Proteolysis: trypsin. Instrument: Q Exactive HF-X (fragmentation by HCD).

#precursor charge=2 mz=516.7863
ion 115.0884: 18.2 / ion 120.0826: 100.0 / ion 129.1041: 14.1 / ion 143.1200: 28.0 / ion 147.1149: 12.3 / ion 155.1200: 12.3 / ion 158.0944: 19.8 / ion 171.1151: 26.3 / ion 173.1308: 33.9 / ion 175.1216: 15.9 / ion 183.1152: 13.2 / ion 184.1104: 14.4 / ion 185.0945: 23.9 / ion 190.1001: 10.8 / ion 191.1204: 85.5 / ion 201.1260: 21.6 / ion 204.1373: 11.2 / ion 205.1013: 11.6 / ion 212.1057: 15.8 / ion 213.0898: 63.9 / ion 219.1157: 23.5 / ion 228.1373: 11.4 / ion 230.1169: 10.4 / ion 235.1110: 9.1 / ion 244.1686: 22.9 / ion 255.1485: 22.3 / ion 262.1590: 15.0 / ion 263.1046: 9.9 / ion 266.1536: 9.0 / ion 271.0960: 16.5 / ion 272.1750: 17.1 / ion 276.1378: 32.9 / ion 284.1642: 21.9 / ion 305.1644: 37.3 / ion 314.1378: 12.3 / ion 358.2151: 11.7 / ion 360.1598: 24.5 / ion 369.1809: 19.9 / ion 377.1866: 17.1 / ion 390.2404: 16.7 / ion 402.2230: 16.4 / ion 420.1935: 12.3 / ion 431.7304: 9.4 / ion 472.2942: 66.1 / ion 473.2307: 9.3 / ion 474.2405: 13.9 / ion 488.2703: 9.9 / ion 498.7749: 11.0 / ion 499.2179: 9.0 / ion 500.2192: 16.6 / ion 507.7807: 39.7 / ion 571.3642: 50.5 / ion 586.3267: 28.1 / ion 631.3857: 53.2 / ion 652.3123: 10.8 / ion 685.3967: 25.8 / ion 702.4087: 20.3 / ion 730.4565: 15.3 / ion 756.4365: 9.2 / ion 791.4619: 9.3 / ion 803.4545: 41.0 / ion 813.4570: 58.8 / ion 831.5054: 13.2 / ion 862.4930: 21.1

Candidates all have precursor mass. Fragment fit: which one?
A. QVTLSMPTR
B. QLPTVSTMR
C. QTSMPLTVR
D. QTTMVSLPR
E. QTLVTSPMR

It's D: QTTMVSLPR. Matched ions (b and y): 2 for A, 1 for B, 4 for C, 7 for D and 4 for E.

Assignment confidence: 99%
Ions assigned: 472.29: y4, 213.09: b2-NH3, 571.36: y5, 803.45: y7, 507.78: prec-H2O++, 255.15: y2-NH3, 702.41: y6, 158.09: y1-NH3, 272.18: y2, 175.12: y1, 212.11: b2-H2O, 314.14: b3-NH3, 228.14: y4-NH3++, 230.12: b2
Likely interfering peptide: LSTVGAISVGK, 2+, precursor 516.32. Ions: 147.11: y1, 201.13: b2, 204.14: y2, 390.24: y4, 631.39: y7, 730.46: y8, 831.51: y9